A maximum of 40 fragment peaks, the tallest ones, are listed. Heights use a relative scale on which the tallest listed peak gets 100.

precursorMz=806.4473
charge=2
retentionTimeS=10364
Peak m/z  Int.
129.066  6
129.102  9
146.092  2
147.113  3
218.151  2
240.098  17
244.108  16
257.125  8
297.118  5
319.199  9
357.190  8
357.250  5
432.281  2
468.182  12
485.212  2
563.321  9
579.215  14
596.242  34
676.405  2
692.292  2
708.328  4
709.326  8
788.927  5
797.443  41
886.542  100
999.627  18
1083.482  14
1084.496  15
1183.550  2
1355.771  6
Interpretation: QQNNQIPIIMLTAK, 99%
Formula: C70H122N20O21S | Theoretical neutral mass: 1610.8814 Da | Precursor error: -0.8 ppm | Backbone bonds with an ion: 10 of 13 | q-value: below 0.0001 | Species: Pseudomonas putida | Neutral mass: 1610.880 Da | Residues the ladder does not order: P7-I8
Annotated peaks:
  147.11 y1
  218.15 y2
  319.20 y3
  432.28 y4
  563.32 y5
  676.41 y6
  886.54 y8
  999.63 y9
  1355.77 y12
  257.13 b2
  485.21 b4
  129.10 y1-H2O
  240.10 b2-NH3
  468.18 b4-NH3
  596.24 b5-NH3
  709.33 b6-NH3
  797.44 parent-H2O(2+)

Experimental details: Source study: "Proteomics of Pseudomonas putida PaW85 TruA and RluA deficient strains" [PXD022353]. Organism of origin: Pseudomonas putida KT2440. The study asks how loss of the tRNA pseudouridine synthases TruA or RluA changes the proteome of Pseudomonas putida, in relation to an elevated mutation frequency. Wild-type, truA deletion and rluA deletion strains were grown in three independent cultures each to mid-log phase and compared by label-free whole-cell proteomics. Conditions of this sample: strain: PaW85 (KT2440 isogenic); material: whole cells; genotype: wild type; medium: M9 glucose + casamino acids; time: mid-log phase. Enzyme used for proteolysis: trypsin. Recorded on LTQ Orbitrap XL.